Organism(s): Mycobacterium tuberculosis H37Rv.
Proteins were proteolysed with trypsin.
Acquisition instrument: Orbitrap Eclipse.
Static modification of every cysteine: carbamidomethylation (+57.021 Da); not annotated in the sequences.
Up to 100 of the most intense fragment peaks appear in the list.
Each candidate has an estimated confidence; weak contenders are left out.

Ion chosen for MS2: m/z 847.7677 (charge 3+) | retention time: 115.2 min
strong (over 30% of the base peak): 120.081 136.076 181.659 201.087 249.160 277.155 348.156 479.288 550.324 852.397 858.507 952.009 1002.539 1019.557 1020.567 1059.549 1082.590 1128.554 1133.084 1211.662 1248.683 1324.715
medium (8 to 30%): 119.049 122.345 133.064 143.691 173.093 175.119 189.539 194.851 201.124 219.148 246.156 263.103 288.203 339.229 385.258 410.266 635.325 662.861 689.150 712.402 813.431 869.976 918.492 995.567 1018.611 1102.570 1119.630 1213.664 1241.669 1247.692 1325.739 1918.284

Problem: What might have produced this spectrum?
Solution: {"LYFDTYLDSVIESHGTVLAEIR": 0.99}

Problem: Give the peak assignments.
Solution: 249.160 -> a(2)+; 136.076 -> Imm-Y; 277.155 -> b(2)+; 120.081 -> Imm-F; 1133.084 -> y(20)++; 1324.715 -> y(12)+; 858.507 -> y(8)+; 1082.590 -> y(10)+; 1059.549 -> y(19)++; 995.567 -> y(9)+; 869.976 -> y(16)++; 288.203 -> y(2)+; 813.431 -> y(15)++; 662.861 -> y(12)++; 712.402 -> y(13)++; 175.119 -> y(1)+

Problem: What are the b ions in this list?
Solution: b2.

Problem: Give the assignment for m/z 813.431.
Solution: The ion at m/z 813.431 is y(15)++, corresponding to the last 15 residues (DSVIESHGTVLAEIR), charge 2+.

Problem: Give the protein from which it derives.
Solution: UPF0336 protein Rv0504c (Rv0504c, P9WFK3), residues 106 to 127.